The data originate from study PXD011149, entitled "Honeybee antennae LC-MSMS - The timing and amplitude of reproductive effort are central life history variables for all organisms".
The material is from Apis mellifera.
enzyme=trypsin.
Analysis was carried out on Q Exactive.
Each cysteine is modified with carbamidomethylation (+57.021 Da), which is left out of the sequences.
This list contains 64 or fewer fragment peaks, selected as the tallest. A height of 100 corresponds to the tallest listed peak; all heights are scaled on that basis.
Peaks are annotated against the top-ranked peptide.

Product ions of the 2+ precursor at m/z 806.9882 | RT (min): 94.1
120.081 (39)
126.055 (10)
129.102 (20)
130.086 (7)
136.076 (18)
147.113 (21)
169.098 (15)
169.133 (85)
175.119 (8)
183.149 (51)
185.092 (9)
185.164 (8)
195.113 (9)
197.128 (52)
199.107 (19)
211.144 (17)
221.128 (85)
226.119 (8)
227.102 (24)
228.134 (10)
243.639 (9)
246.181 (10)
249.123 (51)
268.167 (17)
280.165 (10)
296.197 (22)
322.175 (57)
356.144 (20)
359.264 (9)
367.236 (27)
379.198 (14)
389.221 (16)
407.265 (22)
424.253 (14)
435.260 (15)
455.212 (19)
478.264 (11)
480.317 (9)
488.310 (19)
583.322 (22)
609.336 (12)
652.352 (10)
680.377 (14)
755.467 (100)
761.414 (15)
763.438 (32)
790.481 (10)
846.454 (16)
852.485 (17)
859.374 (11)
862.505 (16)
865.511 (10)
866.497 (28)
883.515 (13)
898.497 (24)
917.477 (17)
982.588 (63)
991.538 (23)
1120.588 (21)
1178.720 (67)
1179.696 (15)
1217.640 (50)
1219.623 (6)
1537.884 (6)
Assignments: 147.113 [y1 +K], 488.310 [y4 +VIE], 755.467 [y7 +PAV], 883.515 [y8 +Q], 982.588 [y9 +V], 1178.720 [y11 +PV], 322.175 [b3 +[Gln->pyro-Glu]-QIP], 435.260 [b4 +L], 129.102 [y1-H2O], 130.086 [y1-NH3], 865.511 [y8-H2O], 866.497 [y8-NH3], 197.128 [a2], 407.265 [a4], 268.167 [internal PAV], 296.197 [internal PVV], 367.236 [internal PAVV], 424.253 [internal PVVQ], 480.317 [internal PAVVI]
Plausible peptides:
1) [Gln->pyro-Glu]-QIPLPVVQPAVVIEK (99%)
Molecular formula: C77H129N17O20
Mass error: +1.2 ppm
Explained intensity: 39%
Protein: Tetra-peptide repeat homeobox protein 1 (100578625, A0A7M7GBH3)
Residues: 139-153
Taxon: Apis mellifera
Residues whose order the peaks leave open: Q1-P3, P5-V6, P9-V11, V12-E14